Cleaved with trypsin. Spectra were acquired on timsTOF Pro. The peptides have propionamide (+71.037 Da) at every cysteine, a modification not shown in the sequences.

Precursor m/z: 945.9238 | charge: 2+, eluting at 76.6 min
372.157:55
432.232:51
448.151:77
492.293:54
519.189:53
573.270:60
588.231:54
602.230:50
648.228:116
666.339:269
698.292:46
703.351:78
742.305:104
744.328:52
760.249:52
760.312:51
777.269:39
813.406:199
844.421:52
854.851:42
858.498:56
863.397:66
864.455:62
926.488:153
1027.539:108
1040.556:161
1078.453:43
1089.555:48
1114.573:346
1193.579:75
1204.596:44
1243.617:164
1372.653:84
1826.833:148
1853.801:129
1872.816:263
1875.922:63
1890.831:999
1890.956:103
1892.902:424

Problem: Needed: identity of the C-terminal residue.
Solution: R, that is, arginine.

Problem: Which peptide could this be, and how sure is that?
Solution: M[+15.9949]EGNAEESTLFCFAVR (confident, 99%)

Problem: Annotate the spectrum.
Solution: b4 at 448.15, y4 at 492.29, b5 at 519.19, b6 at 648.23, y5 at 666.34, b7-NH3 at 760.25, b7 at 777.27, y6 at 813.41, y15-H2O++ at 863.40, y7 at 926.49, y8 at 1027.54, y9 at 1114.57, y10 at 1243.62, y11 at 1372.65, prec at 1890.83

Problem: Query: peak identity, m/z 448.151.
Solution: That peak, m/z 448.151, is b4: the first 4 residues (MEGN), charge 1+.

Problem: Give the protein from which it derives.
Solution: Clathrin heavy chain 1 (CLTC, Q00610), residues 206 to 221.

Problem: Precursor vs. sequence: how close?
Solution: Theory gives m/z 945.9217; the error is then +2.3 ppm.

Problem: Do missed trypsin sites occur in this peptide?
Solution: No site was missed.